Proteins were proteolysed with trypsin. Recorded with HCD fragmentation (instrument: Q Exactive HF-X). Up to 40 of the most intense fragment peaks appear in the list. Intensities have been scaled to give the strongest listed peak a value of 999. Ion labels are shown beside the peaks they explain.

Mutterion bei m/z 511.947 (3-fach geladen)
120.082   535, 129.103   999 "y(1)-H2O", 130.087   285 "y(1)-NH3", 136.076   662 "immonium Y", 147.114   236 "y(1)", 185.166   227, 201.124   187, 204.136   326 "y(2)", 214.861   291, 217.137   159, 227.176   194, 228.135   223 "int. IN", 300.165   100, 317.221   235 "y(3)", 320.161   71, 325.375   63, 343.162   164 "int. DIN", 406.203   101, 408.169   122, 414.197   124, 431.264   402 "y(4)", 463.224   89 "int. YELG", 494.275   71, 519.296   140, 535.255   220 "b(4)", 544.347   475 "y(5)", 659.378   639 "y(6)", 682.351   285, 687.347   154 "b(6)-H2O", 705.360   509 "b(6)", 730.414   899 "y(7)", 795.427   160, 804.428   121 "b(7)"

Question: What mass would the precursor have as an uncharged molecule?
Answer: By the relation M = (m/z − 1.00728) × 3, M is 1532.819 Da.

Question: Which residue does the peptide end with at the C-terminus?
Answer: It is lysine (K).

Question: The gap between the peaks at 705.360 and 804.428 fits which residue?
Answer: The separation is 99.068, consistent with valine (V) at residue mass 99.068.

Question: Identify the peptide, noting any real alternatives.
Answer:
1. NKYELGVADINLGK [confident, 99%]

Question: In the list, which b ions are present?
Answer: b4, b6 and b7.